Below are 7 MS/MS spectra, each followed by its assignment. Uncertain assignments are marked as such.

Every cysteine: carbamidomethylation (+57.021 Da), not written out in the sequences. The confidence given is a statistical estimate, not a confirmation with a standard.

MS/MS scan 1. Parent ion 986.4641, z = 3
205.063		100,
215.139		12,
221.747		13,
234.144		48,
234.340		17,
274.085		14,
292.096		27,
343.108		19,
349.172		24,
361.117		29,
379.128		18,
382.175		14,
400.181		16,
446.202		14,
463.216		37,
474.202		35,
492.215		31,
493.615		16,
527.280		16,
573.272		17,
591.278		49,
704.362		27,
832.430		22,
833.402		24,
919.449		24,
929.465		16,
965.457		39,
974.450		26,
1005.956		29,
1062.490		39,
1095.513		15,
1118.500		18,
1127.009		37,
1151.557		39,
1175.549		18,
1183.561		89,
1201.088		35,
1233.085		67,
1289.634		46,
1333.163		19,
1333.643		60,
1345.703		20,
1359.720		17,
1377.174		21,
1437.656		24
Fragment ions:
y2 +SK	234.144
y3 +D	349.172
y4 +N	463.216
y7 +QLQ	832.430
y8 +S	919.449
y12	1437.656
y17++	1005.956
y18++ +I	1062.490
y21++ +VIE	1233.085
y22++ +L	1289.634
y23++ +S	1333.163
b2 +M(+15.99)G	205.063
b3 +S	292.096
b4 +S	379.128
b5 +L	492.215
b6 +V	591.278
b7 +I	704.362
b8 +E	833.402
b20++	1127.009
b21++ +L	1183.561
y21-CH4SO++	1201.088
b3-H2O	274.085
b4-H2O	361.117
b5-H2O	474.202
b6-CH4SO	527.280
b6-H2O	573.272
b20-NH3++	1118.500
y23++ 13C	1333.643
Peptide: M(+15.99)GSSLVIEISEEEVNKM(+15.99)ESQLQNDSK selected as M+1
How sure: very high, 99%
Monoisotopic mass: 2955.3689 Da
Cleavages seen: 16 of 25

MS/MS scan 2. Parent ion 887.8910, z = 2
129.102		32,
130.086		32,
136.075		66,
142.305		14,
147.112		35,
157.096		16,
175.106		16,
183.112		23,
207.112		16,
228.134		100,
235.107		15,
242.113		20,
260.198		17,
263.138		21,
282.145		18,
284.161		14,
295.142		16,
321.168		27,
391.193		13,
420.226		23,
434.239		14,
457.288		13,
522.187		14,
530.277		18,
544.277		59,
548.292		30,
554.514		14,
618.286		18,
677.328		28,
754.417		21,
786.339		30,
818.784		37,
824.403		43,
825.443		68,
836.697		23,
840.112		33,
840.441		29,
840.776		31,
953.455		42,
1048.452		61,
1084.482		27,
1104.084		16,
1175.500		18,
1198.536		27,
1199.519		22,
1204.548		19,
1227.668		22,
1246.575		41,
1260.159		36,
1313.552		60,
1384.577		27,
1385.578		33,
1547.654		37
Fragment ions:
y1 +K	147.112
y2 +I	260.198
y3 +C	420.226
y4 +Q	548.292
y5 +E	677.328
y6 +F	824.403
y7 +E	953.455
y8 +M	1084.482
y9 +N	1198.536
y10 +D	1313.552
y11 +A	1384.577
y12 +Y	1547.654
b3 +GAV	228.134
b4 +Y	391.193
y1-H2O	129.102
y1-NH3	130.086
y4-H2O	530.277
imm Y	136.075
y11 13C	1385.578
Peptide: GAVYADNMEFEQCIK
How sure: very high, 99%
Monoisotopic mass: 1773.7702 Da
Cleavages seen: 12 of 14

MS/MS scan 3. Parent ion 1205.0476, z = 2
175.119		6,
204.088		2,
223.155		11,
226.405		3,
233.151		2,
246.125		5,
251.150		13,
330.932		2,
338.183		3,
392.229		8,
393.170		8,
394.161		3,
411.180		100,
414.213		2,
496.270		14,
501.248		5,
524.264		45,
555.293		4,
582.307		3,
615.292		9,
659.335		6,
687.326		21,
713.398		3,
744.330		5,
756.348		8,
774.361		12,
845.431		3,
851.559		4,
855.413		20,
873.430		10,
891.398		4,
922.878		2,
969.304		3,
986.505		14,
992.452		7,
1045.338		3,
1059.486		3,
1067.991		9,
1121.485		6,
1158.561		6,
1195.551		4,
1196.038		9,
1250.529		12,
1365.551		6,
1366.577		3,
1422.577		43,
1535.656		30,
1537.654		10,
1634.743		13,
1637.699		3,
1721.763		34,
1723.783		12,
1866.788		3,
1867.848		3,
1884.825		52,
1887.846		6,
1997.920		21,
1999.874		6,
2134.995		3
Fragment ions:
y1 +R	175.119
y2 +Y	338.183
y3 +Y	501.248
y4 +N	615.292
y5 +E	744.330
y6 +F	891.398
y7 +T	992.452
y8 +E	1121.485
y9 +E	1250.529
y10 +D	1365.551
y11 +G	1422.577
y12 +L	1535.656
y13 +V	1634.743
y14 +S	1721.763
y15 +Y	1884.825
y16 +I	1997.920
y17 +H	2134.995
y17++	1067.991
b3 +CLH	411.180
b4 +I	524.264
b5 +Y	687.326
b6 +S	774.361
b7 +V	873.430
b8 +L	986.505
b10 +GD	1158.561
y15-H2O	1866.788
y17-NH3++	1059.486
b3-H2O	393.170
b6-H2O	756.348
b7-H2O	855.413
a2	246.125
a4	496.270
a5	659.335
a7	845.431
precursor-H2O++	1195.551
precursor-NH3++	1196.038
internal LH-CO	223.155
internal LH	251.150
internal HIY	414.213
Peptide: CLHIYSVLGDEETFENYYR selected as M+1
How sure: very high, 99%
Monoisotopic mass: 2407.0791 Da
Cleavages seen: 17 of 18

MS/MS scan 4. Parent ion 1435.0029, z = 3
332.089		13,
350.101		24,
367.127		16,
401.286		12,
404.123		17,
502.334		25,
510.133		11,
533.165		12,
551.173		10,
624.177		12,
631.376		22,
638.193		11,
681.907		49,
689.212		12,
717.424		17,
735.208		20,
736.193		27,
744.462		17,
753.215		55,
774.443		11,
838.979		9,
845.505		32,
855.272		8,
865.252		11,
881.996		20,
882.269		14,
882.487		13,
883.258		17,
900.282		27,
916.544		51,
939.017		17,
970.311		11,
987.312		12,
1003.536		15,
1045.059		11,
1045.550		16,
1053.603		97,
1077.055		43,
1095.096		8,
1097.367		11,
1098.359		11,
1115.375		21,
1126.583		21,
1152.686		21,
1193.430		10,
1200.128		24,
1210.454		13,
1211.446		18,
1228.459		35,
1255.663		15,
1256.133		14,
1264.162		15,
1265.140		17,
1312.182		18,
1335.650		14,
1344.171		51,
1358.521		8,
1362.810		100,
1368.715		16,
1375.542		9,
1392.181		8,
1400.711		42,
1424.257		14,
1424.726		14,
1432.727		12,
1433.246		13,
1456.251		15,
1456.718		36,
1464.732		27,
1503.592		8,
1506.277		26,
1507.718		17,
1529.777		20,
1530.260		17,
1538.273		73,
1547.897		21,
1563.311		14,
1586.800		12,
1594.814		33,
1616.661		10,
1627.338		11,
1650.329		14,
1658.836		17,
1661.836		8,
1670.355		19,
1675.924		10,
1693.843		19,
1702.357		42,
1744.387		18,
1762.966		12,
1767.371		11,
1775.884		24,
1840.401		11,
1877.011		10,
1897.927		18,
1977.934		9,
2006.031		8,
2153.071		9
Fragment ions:
y3 +LLR	401.286
y4 +T	502.334
y5 +E	631.376
y6 +L	744.462
y7 +T	845.505
y8 +A	916.544
y9 +H	1053.603
y10 +V	1152.686
y12 +PL	1362.810
y12++	681.907
y13++ +A	717.424
y14 +N	1547.897
y14++	774.443
y15 +Q	1675.924
y16 +S	1762.966
y16++	881.996
y17 +N	1877.011
y17++	939.017
y18 +E	2006.031
y18++	1003.536
y19 +M(+15.99)	2153.071
y19++	1077.055
y20++ +V	1126.583
y21++ +F	1200.128
y22++ +Q	1264.162
y23++ +C	1344.171
y24++ +L	1400.711
y25++ +Q	1464.732
y26++ +F	1538.273
y27++ +I	1594.814
y28++ +Q	1658.836
y29++ +S	1702.357
y30++ +F	1775.884
y31++ +E	1840.401
b3 +DSM(+15.99)	350.101
b4 +C	510.133
b5 +N	624.177
b6 +E	753.215
b7 +F	900.282
b8 +S	987.312
b9 +Q	1115.375
b10 +I	1228.459
b11 +F	1375.542
b12 +Q	1503.592
b13 +L	1616.661
y19-CH4SO++	1045.059
y22-NH3++	1255.663
y23-CH4SO++	1312.182
y23-NH3++	1335.650
y24-CH4SO++	1368.715
y24-NH3++	1392.181
y25-CH4SO++	1432.727
y25-NH3++	1456.251
y26-CH4SO++	1506.277
y26-NH3++	1529.777
y28-NH3++	1650.329
y29-CH4SO++	1670.355
y29-NH3++	1693.843
y30-NH3++	1767.371
b3-H2O	332.089
b6-CH4SO	689.212
b6-H2O	735.208
b6-NH3	736.193
b7-H2O	882.269
b7-NH3	883.258
b9-H2O	1097.367
b9-NH3	1098.359
b10-H2O	1210.454
b10-NH3	1211.446
b11-NH3	1358.521
internal CNE	404.123
y16++ 13C	882.487
y19-CH4SO++ 13C	1045.550
y25-CH4SO++ 13C	1433.246
y26-NH3++ 13C	1530.260
Peptide: DSM(+15.99)CNEFSQIFQLCQFVM(+15.99)ENSQNAPLVHATLETLLR
How sure: very high, 99%
Monoisotopic mass: 4301.9854 Da
Cleavages seen: 30 of 35

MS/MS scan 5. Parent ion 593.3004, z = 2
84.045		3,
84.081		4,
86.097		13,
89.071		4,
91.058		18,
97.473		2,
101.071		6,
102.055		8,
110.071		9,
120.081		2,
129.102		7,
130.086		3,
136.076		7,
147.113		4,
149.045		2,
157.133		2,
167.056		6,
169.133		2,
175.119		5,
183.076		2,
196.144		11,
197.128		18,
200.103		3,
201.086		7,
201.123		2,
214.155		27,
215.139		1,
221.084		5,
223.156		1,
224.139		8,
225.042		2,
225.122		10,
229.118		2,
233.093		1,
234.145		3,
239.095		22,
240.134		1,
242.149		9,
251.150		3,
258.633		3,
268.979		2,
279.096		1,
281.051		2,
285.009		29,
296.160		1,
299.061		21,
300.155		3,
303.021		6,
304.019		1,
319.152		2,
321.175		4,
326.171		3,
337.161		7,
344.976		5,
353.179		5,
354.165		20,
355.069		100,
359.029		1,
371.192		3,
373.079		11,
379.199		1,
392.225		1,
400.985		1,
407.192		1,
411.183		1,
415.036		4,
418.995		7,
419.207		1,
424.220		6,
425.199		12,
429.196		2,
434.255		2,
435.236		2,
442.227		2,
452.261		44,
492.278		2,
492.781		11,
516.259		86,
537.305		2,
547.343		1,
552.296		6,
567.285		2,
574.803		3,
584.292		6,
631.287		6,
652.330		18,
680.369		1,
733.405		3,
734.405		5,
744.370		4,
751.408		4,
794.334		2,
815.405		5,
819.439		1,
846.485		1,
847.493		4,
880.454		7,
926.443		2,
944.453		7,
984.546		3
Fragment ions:
y1 +R	175.119
y3 +PM(+15.99)	419.207
y4 +P	516.259
y5 +D	631.287
y6 +L	744.370
y7 +A	815.405
y8 +E	944.453
b2 +QI	242.149
b3 +E	371.192
b4 +A	442.227
y4-CH4SO	452.261
y5-CH4SO	567.285
y6-CH4SO	680.369
y7-CH4SO	751.408
y8-CH4SO	880.454
y8-H2O	926.443
b2-H2O	224.139
b2-NH3	225.122
b3-H2O	353.179
b3-NH3	354.165
b4-H2O	424.220
b4-NH3	425.199
b5-H2O	537.305
b6-H2O	652.330
a1	101.071
a2	214.155
precursor-H2O++	584.292
internal ALD	300.155
internal LDP	326.171
internal EALD	429.196
imm E-H2O	84.045
imm L/I	86.097
imm E	102.055
Peptide: QIEALDPPM(+15.99)R
How sure: very high, 99%
Monoisotopic mass: 1184.5860 Da
Cleavages seen: 7 of 9

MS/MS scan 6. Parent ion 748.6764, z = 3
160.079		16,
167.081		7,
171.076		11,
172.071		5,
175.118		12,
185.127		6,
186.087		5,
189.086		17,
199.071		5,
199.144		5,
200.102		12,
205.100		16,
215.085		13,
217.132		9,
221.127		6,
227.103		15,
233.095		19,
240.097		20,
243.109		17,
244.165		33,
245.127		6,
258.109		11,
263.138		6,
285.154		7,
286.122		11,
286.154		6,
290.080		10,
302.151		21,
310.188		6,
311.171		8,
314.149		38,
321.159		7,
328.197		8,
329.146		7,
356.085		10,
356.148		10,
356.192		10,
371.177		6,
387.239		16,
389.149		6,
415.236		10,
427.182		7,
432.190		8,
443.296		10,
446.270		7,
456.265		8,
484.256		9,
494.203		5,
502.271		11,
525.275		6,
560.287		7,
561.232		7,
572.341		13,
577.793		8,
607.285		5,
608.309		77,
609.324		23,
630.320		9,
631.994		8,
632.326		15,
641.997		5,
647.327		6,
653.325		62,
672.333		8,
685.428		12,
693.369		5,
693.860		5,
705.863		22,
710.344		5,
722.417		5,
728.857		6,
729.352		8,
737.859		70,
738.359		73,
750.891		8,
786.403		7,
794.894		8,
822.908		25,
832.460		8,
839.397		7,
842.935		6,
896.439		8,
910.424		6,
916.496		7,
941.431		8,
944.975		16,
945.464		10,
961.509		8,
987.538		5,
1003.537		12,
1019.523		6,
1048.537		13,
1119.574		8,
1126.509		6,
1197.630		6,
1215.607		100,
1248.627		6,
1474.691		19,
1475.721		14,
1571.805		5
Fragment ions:
y2 +PK	244.165
y4 +AK	443.296
y5 +E	572.341
y6 +L	685.428
y7 +M(+15.99)	832.460
y8 +E	961.509
y9 +S	1048.537
y10 +A	1119.574
y10++	560.287
y11 +E	1248.627
y13 +PE	1474.691
y13++	737.859
y15++ +GI	822.908
y16++ +F	896.439
y17++ +P	944.975
y17+++	630.320
b2 +ST	189.086
b3 +S(+79.97)	356.085
y13-CH4SO++	705.863
y13-H2O++	728.857
y13-NH3++	729.352
b2-H2O	171.076
b3-H3PO4	258.109
b7-H3PO4	672.333
internal PFG	302.151
internal PEE	356.148
internal PFGI	415.236
internal PEEA	427.182
y13++ 13C	738.359
y17++ 13C	945.464
Peptide: STS(+79.97)PFGIPEEASEM(+15.99)LEAKPK
How sure: high, 85%
Next best: S(+79.97)TSPFGIPEEASEM(+15.99)LEAKPK (very low, 10%)
Monoisotopic mass: 2243.0069 Da
Cleavages seen: 14 of 19

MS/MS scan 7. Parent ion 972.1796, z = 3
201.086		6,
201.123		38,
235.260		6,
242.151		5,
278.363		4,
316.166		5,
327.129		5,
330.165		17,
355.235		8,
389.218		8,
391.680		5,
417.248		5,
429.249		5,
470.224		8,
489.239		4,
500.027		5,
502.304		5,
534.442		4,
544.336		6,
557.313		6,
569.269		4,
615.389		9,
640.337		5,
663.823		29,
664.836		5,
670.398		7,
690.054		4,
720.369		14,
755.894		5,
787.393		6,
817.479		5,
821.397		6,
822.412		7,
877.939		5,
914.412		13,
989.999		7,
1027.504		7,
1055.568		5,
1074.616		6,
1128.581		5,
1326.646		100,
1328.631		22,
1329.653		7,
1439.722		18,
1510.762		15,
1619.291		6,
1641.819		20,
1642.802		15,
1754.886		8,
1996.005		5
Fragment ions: no assignments
Peptide: none found

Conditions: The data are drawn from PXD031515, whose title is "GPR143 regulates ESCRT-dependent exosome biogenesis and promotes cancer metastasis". Organism(s): Homo sapiens. The measurements were made on Q Exactive.